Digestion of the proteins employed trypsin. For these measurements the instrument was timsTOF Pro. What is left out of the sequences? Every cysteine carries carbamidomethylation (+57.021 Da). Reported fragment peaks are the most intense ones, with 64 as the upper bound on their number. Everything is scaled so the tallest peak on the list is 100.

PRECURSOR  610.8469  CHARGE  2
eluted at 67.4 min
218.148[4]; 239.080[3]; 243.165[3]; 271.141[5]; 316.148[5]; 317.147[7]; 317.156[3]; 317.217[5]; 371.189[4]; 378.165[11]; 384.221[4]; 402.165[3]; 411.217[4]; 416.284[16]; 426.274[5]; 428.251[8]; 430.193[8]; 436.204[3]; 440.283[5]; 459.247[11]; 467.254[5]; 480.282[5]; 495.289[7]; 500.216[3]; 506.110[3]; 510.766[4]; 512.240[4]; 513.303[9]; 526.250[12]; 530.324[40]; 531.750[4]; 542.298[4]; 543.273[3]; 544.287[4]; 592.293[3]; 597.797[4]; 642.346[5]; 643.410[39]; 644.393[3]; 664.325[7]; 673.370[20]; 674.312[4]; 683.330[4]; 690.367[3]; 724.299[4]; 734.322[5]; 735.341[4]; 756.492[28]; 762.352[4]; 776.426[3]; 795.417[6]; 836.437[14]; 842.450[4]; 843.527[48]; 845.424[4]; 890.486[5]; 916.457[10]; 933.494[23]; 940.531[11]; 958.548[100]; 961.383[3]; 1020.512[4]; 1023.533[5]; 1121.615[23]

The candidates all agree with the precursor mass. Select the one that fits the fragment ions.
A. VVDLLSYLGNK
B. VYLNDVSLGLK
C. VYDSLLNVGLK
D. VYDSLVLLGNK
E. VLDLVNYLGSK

C, VYDSLLNVGLK.

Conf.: 0.99
Labelled peaks: y9 at 958.55 | y8 at 843.53 | y5 at 530.32 | y6 at 643.41 | y7 at 756.49 | y10 at 1121.62 | y4 at 416.28 | y9-H2O at 940.53 | b3 at 378.17 | y5-NH3 at 513.30 | y3 at 317.22 | int(LLNV) at 440.28 | int(DSL) at 316.15 | int(LNVG) at 384.22 | y2-NH3 at 243.17